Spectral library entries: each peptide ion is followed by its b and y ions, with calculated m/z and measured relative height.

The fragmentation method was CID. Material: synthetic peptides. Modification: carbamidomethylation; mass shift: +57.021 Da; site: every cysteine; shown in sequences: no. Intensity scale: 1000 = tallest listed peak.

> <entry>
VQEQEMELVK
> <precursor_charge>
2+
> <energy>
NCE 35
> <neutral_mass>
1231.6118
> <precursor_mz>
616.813
1. 228.134|188 [b2]
2. 246.181|27 [y2]
3. 357.177|87 [b3]
4. 359.265|71 [y3]
5. 438.728|1 [y7++]
6. 485.235|72 [b4]
7. 488.308|70 [y4]
8. 503.250|16 [y8++]
9. 567.279|199 [y9++]
10. 619.348|1 [y5]
11. 745.319|31 [b6]
12. 748.391|128 [y6]
13. 874.361|43 [b7]
14. 876.450|188 [y7]
15. 987.445|102 [b8]
16. 1005.492|1000 [y8]
17. 1086.514|271 [b9]
18. 1133.551|13 [y9]
//

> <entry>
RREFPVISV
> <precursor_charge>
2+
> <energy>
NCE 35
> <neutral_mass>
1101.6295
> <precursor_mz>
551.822
1. 205.118|157 [y2]
2. 295.164|36 [b4++]
3. 313.210|504 [b2]
4. 318.202|63 [y3]
5. 343.690|190 [b5++]
6. 393.224|688 [b6++]
7. 417.271|5 [y4]
8. 442.252|54 [b3]
9. 449.767|1000 [b7++]
10. 473.771|12 [y8++]
11. 493.283|851 [b8++]
12. 514.324|179 [y5]
13. 589.320|141 [b4]
14. 661.392|359 [y6]
15. 686.373|14 [b5]
16. 785.442|135 [b6]
17. 898.526|77 [b7]
18. 946.536|24 [y8]
19. 985.558|6 [b8]
//

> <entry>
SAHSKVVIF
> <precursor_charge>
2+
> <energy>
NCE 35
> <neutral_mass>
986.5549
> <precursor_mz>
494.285
1. 159.076|22 [b2]
2. 166.086|248 [y1]
3. 192.087|1 [b4++]
4. 256.135|2 [b5++]
5. 279.170|175 [y2]
6. 296.135|68 [b3]
7. 303.205|4 [y5++]
8. 305.669|6 [b6++]
9. 355.203|63 [b7++]
10. 378.239|18 [y3]
11. 383.167|35 [b4]
12. 411.745|1000 [b8++]
13. 415.250|941 [y7++]
14. 511.262|30 [b5]
15. 605.402|31 [y5]
16. 610.331|87 [b6]
17. 692.434|169 [y6]
18. 709.399|316 [b7]
19. 822.483|275 [b8]
20. 829.493|23 [y7]
21. 900.530|1 [y8]
//

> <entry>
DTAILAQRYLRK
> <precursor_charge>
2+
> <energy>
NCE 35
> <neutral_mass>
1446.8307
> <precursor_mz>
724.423
1. 217.082|5 [b2]
2. 288.119|56 [b3]
3. 303.214|11 [y2]
4. 401.203|54 [b4]
5. 416.298|16 [y3]
6. 432.264|7 [y6++]
7. 435.246|12 [b8++]
8. 514.287|24 [b5]
9. 516.777|25 [b9++]
10. 524.325|20 [y8++]
11. 573.319|18 [b10++]
12. 579.361|59 [y4]
13. 580.867|52 [y9++]
14. 585.324|38 [b6]
15. 616.385|33 [y10++]
16. 651.370|491 [b11++]
17. 666.909|1000 [y11++]
18. 713.383|61 [b7]
19. 735.462|14 [y5]
20. 863.521|18 [y6]
21. 869.484|54 [b8]
22. 934.558|31 [y7]
23. 1032.547|36 [b9]
24. 1047.642|13 [y8]
25. 1145.631|92 [b10]
26. 1160.726|3 [y9]
27. 1231.763|2 [y10]
28. 1301.732|24 [b11]
29. 1332.811|1 [y11]
//

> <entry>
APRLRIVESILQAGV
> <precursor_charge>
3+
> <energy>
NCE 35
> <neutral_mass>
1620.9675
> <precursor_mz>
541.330
1. 169.097|1 [b2]
2. 175.108|55 [y2]
3. 246.145|94 [y3]
4. 297.695|1 [b5++]
5. 325.198|1 [b3]
6. 354.237|1 [b6++]
7. 374.203|34 [y4]
8. 403.772|3 [b7++]
9. 438.282|2 [b4]
10. 468.293|14 [b8++]
11. 487.287|26 [y5]
12. 511.809|9 [b9++]
13. 568.351|70 [b10++]
14. 592.854|1 [y11++]
15. 594.383|1 [b5]
16. 600.372|1 [y6]
17. 624.893|122 [b11++]
18. 649.396|1 [y12++]
19. 688.922|564 [b12++]
20. 707.468|1 [b6]
21. 724.441|1000 [b13++]
22. 727.446|1 [y13++]
23. 752.952|590 [b14++]
24. 806.536|1 [b7]
25. 816.446|1 [y8]
26. 915.515|1 [y9]
27. 935.578|1 [b8]
28. 1022.611|1 [b9]
//

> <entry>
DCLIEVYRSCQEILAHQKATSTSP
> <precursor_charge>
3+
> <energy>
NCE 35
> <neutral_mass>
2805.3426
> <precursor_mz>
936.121
1. 276.065|123 [b2]
2. 304.150|9 [y3]
3. 346.185|11 [y7++]
4. 389.149|445 [b3]
5. 391.182|42 [y4]
6. 410.214|36 [y8++]
7. 478.743|134 [y9++]
8. 492.230|30 [y5]
9. 502.233|234 [b4]
10. 514.262|52 [y10++]
11. 525.258|29 [b8++]
12. 563.267|47 [y6]
13. 570.804|47 [y11++]
14. 627.346|95 [y12++]
15. 631.276|181 [b5]
16. 691.362|163 [y7]
17. 712.818|102 [b11++]
18. 730.344|331 [b6]
19. 777.340|792 [b12++]
20. 819.421|505 [y8]
21. 833.882|389 [b13++]
22. 835.912|298 [y15++]
23. 890.424|339 [b14++]
24. 893.407|457 [b7]
25. 925.942|81 [b15++]
26. 956.480|383 [y9]
27. 957.479|308 [y17++]
28. 994.472|430 [b16++]
29. 1027.517|383 [y10]
30. 1039.010|135 [y18++]
31. 1049.508|327 [b8]
32. 1058.501|791 [b17++]
33. 1088.544|298 [y19++]
34. 1122.549|489 [b18++]
35. 1136.541|153 [b9]
36. 1140.601|353 [y11]
37. 1153.066|957 [y20++]
38. 1158.067|263 [b19++]
39. 1208.591|1000 [b20++]
40. 1209.608|780 [y21++]
41. 1252.107|212 [b21++]
42. 1253.685|105 [y12]
43. 1266.150|172 [y22++]
44. 1296.571|98 [b10]
45. 1302.631|760 [b22++]
46. 1346.147|919 [b23++]
47. 1346.165|919 [y23++]
48. 1382.727|21 [y13]
49. 1424.630|43 [b11]
50. 1510.786|10 [y14]
51. 1553.672|182 [b12]
52. 1666.756|77 [b13]
53. 1670.817|4 [y15]
54. 1757.849|5 [y16]
55. 1779.840|63 [b14]
56. 1850.878|135 [b15]
57. 1987.936|12 [b16]
//

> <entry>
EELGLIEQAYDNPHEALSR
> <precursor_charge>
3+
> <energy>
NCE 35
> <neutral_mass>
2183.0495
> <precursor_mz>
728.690
1. 259.092|27 [b2]
2. 262.151|10 [y2]
3. 288.161|6 [y5++]
4. 356.690|43 [y6++]
5. 372.177|28 [b3]
6. 375.235|50 [y3]
7. 405.217|56 [y7++]
8. 429.198|18 [b4]
9. 446.272|25 [y4]
10. 462.238|47 [y8++]
11. 519.752|105 [y9++]
12. 542.282|56 [b5]
13. 575.315|28 [y5]
14. 601.283|132 [y10++]
15. 636.802|158 [y11++]
16. 655.366|75 [b6]
17. 700.831|250 [y12++]
18. 712.374|79 [y6]
19. 765.353|869 [y13++]
20. 784.409|18 [b7]
21. 805.378|39 [b14++]
22. 809.426|14 [y7]
23. 821.895|1000 [y14++]
24. 869.900|20 [b15++]
25. 878.437|100 [y15++]
26. 905.418|12 [b16++]
27. 906.947|320 [y16++]
28. 912.467|26 [b8]
29. 923.469|14 [y8]
30. 961.960|12 [b17++]
31. 963.489|183 [y17++]
32. 983.504|33 [b9]
33. 1005.476|26 [b18++]
34. 1028.011|20 [y18++]
35. 1038.496|4 [y9]
36. 1146.568|13 [b10]
37. 1201.560|5 [y10]
38. 1261.595|15 [b11]
39. 1375.638|5 [b12]
//

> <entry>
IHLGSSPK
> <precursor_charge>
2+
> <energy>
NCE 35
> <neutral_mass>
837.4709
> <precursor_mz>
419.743
1. 147.113|54 [y1]
2. 211.132|11 [b4++]
3. 238.129|14 [y5++]
4. 244.166|46 [y2]
5. 251.150|560 [b2]
6. 298.164|30 [b6++]
7. 331.198|21 [y3]
8. 346.690|29 [b7++]
9. 363.201|695 [y7++]
10. 364.234|281 [b3]
11. 475.251|309 [y5]
12. 508.288|30 [b5]
13. 588.335|1000 [y6]
14. 595.320|32 [b6]
15. 692.373|65 [b7]
16. 725.394|72 [y7]
//

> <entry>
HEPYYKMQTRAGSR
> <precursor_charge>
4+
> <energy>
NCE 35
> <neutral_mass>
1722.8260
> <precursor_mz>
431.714
1. 160.090|1 [y3++]
2. 175.119|16 [y1]
3. 216.458|1 [y6+++]
4. 259.144|2 [y7+++]
5. 262.151|7 [y2]
6. 264.116|1 [b4++]
7. 267.109|133 [b2]
8. 273.466|6 [b6+++]
9. 273.659|6 [y5++]
10. 302.824|45 [y8+++]
11. 317.146|2 [b7+++]
12. 319.172|13 [y3]
13. 324.183|41 [y6++]
14. 345.648|102 [b5++]
15. 359.832|4 [b8+++]
16. 364.162|4 [b3]
17. 388.212|180 [y7++]
18. 390.210|190 [y4]
19. 393.515|8 [b9+++]
20. 399.877|40 [y10+++]
21. 409.695|16 [b6++]
22. 445.549|18 [b10+++]
23. 453.732|1000 [y8++]
24. 454.231|1000 [y11+++]
25. 469.228|2 [b11+++]
26. 475.215|18 [b7++]
27. 486.582|784 [y12+++]
28. 488.235|9 [b12+++]
29. 517.245|11 [b13+++]
30. 517.780|332 [y9++]
31. 527.225|140 [b4]
32. 529.596|41 [y13+++]
33. 539.245|5 [b8++]
34. 546.311|9 [y5]
35. 599.311|167 [y10++]
36. 647.358|4 [y6]
37. 680.843|72 [y11++]
38. 690.288|82 [b5]
39. 703.338|1 [b11++]
40. 729.370|1 [y12++]
41. 775.364|2 [b13++]
42. 775.417|2 [y7]
43. 818.383|14 [b6]
44. 906.457|1 [y8]
45. 949.424|1 [b7]
46. 1034.552|1 [y9]
//

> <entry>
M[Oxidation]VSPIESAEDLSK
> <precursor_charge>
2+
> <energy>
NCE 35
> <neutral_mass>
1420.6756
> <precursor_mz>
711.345
1. 234.145|25 [y2]
2. 247.111|243 [b2]
3. 331.671|1 [y6++]
4. 334.143|292 [b3]
5. 347.229|29 [y3]
6. 375.187|1 [y7++]
7. 431.196|9 [b4]
8. 439.709|1 [y8++]
9. 462.256|53 [y4]
10. 496.251|3 [y9++]
11. 544.280|122 [b5]
12. 544.777|122 [y10++]
13. 588.293|241 [y11++]
14. 591.298|55 [y5]
15. 637.827|3 [y12++]
16. 662.336|73 [y6]
17. 673.323|88 [b6]
18. 749.368|207 [y7]
19. 760.355|22 [b7]
20. 831.392|24 [b8]
21. 878.410|196 [y8]
22. 960.434|25 [b9]
23. 991.494|30 [y9]
24. 1075.461|31 [b10]
25. 1088.547|1000 [y10]
26. 1175.579|639 [y11]
27. 1188.545|43 [b11]
28. 1274.647|8 [y12]
29. 1275.577|25 [b12]
//